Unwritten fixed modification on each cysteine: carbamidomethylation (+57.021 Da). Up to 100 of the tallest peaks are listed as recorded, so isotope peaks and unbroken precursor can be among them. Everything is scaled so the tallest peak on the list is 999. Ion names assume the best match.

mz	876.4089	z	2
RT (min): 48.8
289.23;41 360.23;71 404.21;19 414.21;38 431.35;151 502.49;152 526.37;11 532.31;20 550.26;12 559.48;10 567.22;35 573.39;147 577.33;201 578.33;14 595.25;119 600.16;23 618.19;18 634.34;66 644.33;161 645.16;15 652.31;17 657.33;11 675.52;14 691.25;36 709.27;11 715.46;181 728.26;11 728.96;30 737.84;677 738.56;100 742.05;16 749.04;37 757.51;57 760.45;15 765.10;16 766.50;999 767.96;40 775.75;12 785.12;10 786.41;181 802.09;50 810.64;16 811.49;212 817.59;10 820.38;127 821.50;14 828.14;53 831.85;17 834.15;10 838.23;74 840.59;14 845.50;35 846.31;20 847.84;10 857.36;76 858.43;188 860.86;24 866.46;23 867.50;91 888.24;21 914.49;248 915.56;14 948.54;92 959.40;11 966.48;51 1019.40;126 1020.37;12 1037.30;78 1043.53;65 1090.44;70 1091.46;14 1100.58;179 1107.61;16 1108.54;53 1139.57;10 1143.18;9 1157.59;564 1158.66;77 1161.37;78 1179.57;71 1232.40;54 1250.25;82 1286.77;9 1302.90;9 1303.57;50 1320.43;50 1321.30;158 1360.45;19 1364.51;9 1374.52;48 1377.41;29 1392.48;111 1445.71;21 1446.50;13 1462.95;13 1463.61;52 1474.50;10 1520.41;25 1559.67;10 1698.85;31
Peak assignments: 289.23 y3 +GGR, 360.23 y4 +A, 431.35 y5 +A, 502.49 y6 +A, 573.39 y7 +A, 644.33 y8 +A, 715.46 y9 +A, 786.41 y10 +A, 857.36 y11 +A, 914.49 y12 +G, 1043.53 y13 +E, 1100.58 y14 +G, 1157.59 y15 +G, 737.84 y18(2+) +PGY, 766.50 y19(2+) +G, 595.25 b6, 838.23 b9 +GGE, 966.48 b11 +GA, 1037.30 b12 +A, 1108.54 b13 +A, 1179.57 b14 +A, 1321.30 b16 +AA, 1392.48 b17 +A, 1463.61 b18 +A, 577.33 b6-H2O, 634.34 b7-H2O, 691.25 b8-H2O, 820.38 b9-H2O, 948.54 b11-H2O, 1019.40 b12-H2O, 1090.44 b13-H2O, 1161.37 b14-H2O, 1232.40 b15-H2O, 1374.52 b17-H2O, 1445.71 b18-H2O, 567.22 a6, 867.50 precursor-H2O(2+), 578.33 b6-H2O isotope, 645.16 y8 isotope, 821.50 b9-H2O isotope, 915.56 y12 isotope, 1020.37 b12-H2O isotope, 1091.46 b13-H2O isotope, 1158.66 y15 isotope
Top candidate: GYGPGYGGEGAAAAAAAAGGR
Assignment confidence: confident, 99%
Elemental formula: C74H110N24O26
Theoretical neutral mass: 1750.8023 Da
Share of listed intensity explained: 78%
Protein match: Major ampullate spidroin 3B variant 1 (MaSp3B1, A0A8X6QY90)
Location: 1036-1056
Organism: Nephila pilipes
Observed mass: 1750.803 Da

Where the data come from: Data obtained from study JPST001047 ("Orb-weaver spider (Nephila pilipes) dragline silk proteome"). The biological source of the sample is Nephila pilipes. Sample details: material: dragline silk. Protein cleavage by trypsin. Instrument used: LTQ Orbitrap. The fragment scans are low resolution (about ±0.5 m/z).